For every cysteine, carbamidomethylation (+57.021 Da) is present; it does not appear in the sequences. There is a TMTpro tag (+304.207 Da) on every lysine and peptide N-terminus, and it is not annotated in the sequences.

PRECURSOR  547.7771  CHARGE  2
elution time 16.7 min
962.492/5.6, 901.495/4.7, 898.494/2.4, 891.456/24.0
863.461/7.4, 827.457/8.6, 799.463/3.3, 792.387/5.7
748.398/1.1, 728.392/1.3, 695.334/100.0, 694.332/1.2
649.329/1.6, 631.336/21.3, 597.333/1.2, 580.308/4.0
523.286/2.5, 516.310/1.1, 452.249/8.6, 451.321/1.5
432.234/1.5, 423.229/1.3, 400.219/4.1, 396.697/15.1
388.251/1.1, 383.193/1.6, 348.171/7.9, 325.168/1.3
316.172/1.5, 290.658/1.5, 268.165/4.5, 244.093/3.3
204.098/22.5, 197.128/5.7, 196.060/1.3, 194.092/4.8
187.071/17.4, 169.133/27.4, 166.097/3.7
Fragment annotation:
y2	204.098
y4	400.219
b1	452.249
b2	523.286
b3	580.308
b4	695.334
b5	792.387
b6	891.456
b7	962.492
y2-NH3	187.071
y4-NH3	383.193
b3-CH4SO	516.310
b4-CH4SO	631.336
b5-CH4SO	728.392
b6-CH4SO	827.457
b7-CH4SO	898.494
a6	863.461
internal PV-CO	169.133
internal PV	197.128
internal AGD	244.093
internal PVA	268.165
Candidate: M(ox)AGDPVAN
Certainty: near certain, 99%
Alternative assignments: none found
Elemental formula: C39[13C]7H76N10[15N]2O16S
Calculated mass: 1093.5399 Da
Species: Mus musculus
Neutral mass: 1093.540 Da

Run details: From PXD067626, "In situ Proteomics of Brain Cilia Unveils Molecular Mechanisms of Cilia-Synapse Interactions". Organism(s): Mus musculus. Sample details: extract: streptavidin-enriched biotinylated proteins; fraction: fraction 2. Proteolysis was carried out with trypsin. MS2 fragmentation method: HCD.